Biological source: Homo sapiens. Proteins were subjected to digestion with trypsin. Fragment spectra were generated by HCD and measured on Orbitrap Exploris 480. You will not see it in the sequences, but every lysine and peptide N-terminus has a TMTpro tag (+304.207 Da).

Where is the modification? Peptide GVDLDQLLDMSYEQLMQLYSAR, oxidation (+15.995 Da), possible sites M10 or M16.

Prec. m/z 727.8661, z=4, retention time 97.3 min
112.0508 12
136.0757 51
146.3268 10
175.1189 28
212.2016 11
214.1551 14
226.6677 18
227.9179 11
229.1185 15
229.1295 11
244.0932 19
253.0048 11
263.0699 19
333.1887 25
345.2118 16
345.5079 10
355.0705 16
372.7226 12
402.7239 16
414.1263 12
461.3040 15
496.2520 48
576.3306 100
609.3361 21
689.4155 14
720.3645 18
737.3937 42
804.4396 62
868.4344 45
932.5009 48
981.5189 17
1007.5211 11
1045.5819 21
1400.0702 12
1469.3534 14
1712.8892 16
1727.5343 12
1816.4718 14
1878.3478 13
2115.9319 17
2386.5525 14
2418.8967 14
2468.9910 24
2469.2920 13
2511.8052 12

The fragment evidence, y7 at 868.4344 and y8 at 981.5189, agrees with M10 but not with M16. The site is M10, and the peptide is written GVDLDQLLDM[Oxidation]SYEQLMQLYSAR.

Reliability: 99%
Identified fragments: {"y1": 175.1189, "y3": 333.1887, "y4": 496.2520, "y5": 609.3361, "y6": 737.3937, "y7": 868.4344, "y8": 981.5189, "b2": 461.3040, "b3": 576.3306, "b4": 689.4155, "b5": 804.4396, "b6": 932.5009, "b7": 1045.5819, "y2-NH3": 229.1295, "y6-NH3": 720.3645, "internal DL": 229.1185, "internal DQ": 244.0932, "internal DM[Oxidation]": 263.0699, "immonium Y": 136.0757}